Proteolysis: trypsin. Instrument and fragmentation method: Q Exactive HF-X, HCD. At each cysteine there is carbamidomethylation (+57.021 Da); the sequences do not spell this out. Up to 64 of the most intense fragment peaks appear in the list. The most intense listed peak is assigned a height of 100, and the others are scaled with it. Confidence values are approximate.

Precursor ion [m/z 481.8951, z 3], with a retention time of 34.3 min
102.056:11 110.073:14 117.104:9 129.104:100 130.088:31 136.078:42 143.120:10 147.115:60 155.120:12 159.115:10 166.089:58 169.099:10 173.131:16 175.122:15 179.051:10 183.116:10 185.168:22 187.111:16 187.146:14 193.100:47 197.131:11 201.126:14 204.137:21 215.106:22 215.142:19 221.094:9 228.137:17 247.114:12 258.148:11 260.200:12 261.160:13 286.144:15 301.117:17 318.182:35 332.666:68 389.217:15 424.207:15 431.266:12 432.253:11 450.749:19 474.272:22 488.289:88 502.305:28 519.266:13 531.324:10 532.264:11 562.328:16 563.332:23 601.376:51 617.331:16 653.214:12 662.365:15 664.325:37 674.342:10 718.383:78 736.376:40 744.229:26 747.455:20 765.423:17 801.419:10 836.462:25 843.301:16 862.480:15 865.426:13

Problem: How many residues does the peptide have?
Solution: Number of residues: 14.

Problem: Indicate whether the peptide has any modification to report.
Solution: No, nothing to report.

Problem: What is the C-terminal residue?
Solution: Lysine (K).

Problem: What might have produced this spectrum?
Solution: GHNCDCVIGLGGGK, probability 0.99

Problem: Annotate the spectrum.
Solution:
| m/z | ion |
|---|---|
| 129.104 | y1-H2O |
| 488.289 | y6 |
| 147.115 | y1 |
| 601.376 | y7 |
| 318.182 | y4 |
| 130.088 | y1-NH3 |
| 744.229 | b6 |
| 204.137 | y2 |
| 228.137 | internal-GLG |
| 843.301 | b7 |
| 187.111 | y2-NH3 |
| 110.073 | Imm-H |
| 261.160 | y3 |
| 431.266 | y5 |
Apparently also in the isolation window: VM(ox)TDDVIR, 2+, precursor 482.75. Ions: y1 175.122, b2 247.114, y4 502.305, y5 617.331, y6 718.383, y7 865.426